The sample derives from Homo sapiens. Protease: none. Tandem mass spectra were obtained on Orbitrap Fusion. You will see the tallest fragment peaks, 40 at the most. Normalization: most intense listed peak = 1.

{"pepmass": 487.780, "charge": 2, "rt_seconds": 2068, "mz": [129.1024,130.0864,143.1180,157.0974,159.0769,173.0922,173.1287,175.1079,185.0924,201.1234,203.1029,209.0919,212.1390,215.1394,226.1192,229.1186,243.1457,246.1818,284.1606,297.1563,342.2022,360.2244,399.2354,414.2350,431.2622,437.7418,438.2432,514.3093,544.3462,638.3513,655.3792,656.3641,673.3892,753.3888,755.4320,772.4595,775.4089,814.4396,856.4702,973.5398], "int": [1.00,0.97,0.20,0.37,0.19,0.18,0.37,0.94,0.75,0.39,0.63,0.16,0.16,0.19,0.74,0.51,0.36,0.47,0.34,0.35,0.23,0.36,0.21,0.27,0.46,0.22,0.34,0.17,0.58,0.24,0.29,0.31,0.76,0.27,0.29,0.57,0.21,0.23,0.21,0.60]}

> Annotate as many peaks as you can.
246.1818  y2 +KV
360.2244  y3 +N
431.2622  y4 +A
544.3462  y5 +L
673.3892  y6 +E
772.4595  y7 +V
203.1029  b2 +TT
414.2350  y4-NH3
655.3792  y6-H2O
656.3641  y6-NH3
755.4320  y7-NH3
185.0924  b2-H2O
284.1606  b3-H2O
175.1079  a2
173.1287  TV-CO internal
201.1234  TV internal
229.1186  VE internal
243.1457  NK internal
342.2022  VEL internal

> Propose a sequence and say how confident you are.
1. TTVELANKV 0.99

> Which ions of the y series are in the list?
y2, y3, y4, y5, y6 and y7.

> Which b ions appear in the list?
b2.

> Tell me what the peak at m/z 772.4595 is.
The ion y7 accounts for m/z 772.4595: the last 7 residues (VELANKV), charge 1+.